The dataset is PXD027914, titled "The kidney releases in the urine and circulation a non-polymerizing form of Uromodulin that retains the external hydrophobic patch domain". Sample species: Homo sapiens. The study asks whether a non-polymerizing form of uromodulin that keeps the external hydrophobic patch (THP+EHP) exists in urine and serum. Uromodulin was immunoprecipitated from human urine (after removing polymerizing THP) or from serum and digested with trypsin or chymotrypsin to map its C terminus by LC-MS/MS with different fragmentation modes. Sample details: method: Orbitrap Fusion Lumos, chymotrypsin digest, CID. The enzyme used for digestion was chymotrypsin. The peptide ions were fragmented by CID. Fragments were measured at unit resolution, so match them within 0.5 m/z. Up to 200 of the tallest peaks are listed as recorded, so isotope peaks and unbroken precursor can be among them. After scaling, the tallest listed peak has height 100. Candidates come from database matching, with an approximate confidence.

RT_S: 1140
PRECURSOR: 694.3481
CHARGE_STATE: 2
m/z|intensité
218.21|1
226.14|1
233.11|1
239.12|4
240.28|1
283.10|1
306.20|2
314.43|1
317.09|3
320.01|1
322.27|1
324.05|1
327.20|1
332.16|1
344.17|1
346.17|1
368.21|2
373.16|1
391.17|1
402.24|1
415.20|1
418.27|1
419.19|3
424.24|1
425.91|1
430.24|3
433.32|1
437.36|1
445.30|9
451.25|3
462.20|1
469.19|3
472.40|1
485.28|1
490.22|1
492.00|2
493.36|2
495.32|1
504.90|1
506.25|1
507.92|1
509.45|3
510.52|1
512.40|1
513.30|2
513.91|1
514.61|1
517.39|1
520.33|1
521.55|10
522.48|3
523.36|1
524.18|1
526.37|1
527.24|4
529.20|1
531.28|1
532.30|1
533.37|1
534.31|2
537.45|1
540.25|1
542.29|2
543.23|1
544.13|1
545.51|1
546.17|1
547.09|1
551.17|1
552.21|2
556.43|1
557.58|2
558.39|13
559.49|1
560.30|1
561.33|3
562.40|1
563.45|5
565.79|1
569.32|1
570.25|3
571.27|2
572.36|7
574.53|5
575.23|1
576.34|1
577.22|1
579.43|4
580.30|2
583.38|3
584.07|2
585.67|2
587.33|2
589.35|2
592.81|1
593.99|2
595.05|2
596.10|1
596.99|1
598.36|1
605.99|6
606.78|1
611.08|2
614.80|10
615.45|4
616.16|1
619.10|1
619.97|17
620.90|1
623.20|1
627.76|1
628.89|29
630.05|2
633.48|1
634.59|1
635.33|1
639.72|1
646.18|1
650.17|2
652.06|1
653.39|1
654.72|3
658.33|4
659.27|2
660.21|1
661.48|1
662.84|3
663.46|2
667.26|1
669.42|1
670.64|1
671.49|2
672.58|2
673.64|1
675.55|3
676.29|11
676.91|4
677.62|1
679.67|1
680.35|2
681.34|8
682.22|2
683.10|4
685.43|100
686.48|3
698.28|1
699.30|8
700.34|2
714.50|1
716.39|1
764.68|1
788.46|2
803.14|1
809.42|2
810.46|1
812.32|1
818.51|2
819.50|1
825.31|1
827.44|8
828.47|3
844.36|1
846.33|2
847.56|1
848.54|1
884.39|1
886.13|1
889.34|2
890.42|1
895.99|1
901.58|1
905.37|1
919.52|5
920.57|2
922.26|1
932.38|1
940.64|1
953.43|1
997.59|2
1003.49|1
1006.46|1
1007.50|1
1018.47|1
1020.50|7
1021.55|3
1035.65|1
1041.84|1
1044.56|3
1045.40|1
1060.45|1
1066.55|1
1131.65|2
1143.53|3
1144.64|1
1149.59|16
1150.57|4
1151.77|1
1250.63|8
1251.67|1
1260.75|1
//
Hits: {"HTETTEKGC(+57.02)VLL": 0.99}
Modified residues: carbamidomethylation on C9; Calculated mass: 1386.6813 Da; Cleavages seen: 10 of 11; Source protein: Alpha-2-macroglobulin (A2M, P01023); Residues the ladder does not order: G8-C9
Explained peaks:
- y5, 561.33
- y7, 818.51
- y8, 919.52
- y9, 1020.50
- y10, 1149.59
- y11, 1250.63
- b2, 239.12
- b4, 469.19
- b5, 570.25
- b6, 699.30
- b7, 827.44
- b9, 1044.56
- b10, 1143.53
- b11^2+, 628.89
- b6-H2O, 681.34
- b7-H2O, 809.42
- b11-H2O^2+, 619.97
- precursor-H2O^2+, 685.43
- y5 iso1, 562.40
- b6-H2O iso1, 682.22
- b6 iso1, 700.34
- b7-H2O iso1, 810.46
- y7 iso1, 819.50
- b7 iso1, 828.47
- y8 iso1, 920.57
- y9 iso1, 1021.55
- b9 iso1, 1045.40
- b10 iso1, 1144.64
- y10 iso1, 1150.57
- y11 iso1, 1251.67